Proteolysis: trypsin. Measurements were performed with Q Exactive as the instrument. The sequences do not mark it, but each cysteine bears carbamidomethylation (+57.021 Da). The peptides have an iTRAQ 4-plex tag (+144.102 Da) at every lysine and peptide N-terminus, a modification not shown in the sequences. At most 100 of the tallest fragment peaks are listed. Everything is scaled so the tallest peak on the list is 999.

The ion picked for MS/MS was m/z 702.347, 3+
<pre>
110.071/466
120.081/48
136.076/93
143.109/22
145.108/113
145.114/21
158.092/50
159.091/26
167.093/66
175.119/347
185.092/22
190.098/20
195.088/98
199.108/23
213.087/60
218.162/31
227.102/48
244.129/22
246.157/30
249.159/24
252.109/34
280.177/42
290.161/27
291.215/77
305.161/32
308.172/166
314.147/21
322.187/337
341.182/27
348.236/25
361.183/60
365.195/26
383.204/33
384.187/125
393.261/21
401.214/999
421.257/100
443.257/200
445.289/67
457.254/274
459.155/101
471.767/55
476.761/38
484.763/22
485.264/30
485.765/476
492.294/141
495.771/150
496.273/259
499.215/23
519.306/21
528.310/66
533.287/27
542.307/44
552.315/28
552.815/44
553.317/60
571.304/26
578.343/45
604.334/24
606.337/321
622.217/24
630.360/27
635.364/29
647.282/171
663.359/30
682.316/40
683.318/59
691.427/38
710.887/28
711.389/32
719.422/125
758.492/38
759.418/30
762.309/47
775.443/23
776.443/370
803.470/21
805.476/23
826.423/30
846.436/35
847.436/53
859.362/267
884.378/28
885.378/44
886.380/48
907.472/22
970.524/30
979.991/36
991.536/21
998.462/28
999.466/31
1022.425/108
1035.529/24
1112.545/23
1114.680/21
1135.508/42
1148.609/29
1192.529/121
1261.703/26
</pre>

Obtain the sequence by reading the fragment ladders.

The precursor appears at m/z 702.347 with charge 3+; its neutral mass is 2104.019 Da.

From the C-terminus, the y series, with water plus one proton (19.018) as its origin:
y1 175.119: +156.101 = R
y3 401.214: +226.095 = possibly E + P (order not shown)
y5 647.282: +246.068 = possibly D + M (order not shown)
y6 762.309: +115.027 = D
y7 859.362: +97.053 = P
y8 1022.425: +163.063 = Y
y9 1135.508: +113.083 = L/I
y10 1192.529: +57.021 = G
Last y ion to whole peptide (MH+): 912.50 = a gap, not read here

Take a proton (1.007) as the start and read the b series from the N-terminus:
b1 308.172: +307.165 = Y with the terminal +144.10
b2 421.257: +113.085 = L/I
b3 492.294: +71.037 = A
b4 606.337: +114.043 = N
b5 719.422: +113.085 = L/I
b6 776.443: +57.021 = G
b8 970.524: +194.081 = possibly G + H (order not shown)

Between the cleavages of b 776.443 and y 1192.529, by the precursor mass: 137.06 = H

Together the steps give YLANLGHGLYPD<gap 246.068><gap 226.095>R, with each open stretch written as its mass. Read L as L or I.

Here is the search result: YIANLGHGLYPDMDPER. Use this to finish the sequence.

MD weighs 246.067, for the gap of 246.068.
PE weighs 226.095, for the gap of 226.095.
Its calculated mass is 2104.017 Da, and the precursor gives 2104.019.

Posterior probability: 0.99
Peak labels: y1 = 175.119, y3 = 401.214, y5 = 647.282, y6 = 762.309, y7 = 859.362, y8 = 1022.425, y9 = 1135.508, y10 = 1192.529, b1 = 308.172, b2 = 421.257, b3 = 492.294, b4 = 606.337, b5 = 719.422, b6 = 776.443, b7^2 = 457.254, b8 = 970.524, b8^2 = 485.765, b9^2 = 542.307, y1-NH3 = 158.092, y3-H2O = 383.204, y3-NH3 = 384.187, y4-NH3 = 499.215, b6-NH3 = 759.418, b8-H2O^2 = 476.761, b11-H2O^2 = 663.359, a1 = 280.177, a2 = 393.261, a4 = 578.343, a5 = 691.427, internal GH-CO = 167.093, internal PD-CO = 185.092, internal GH = 195.088, internal PE-CO = 199.108, internal PD = 213.087, internal PE = 227.102, internal GHG = 252.109, internal LGHG = 365.195, internal PDMD = 459.155, immonium H = 110.071, immonium Y = 136.076, tag ion = 145.108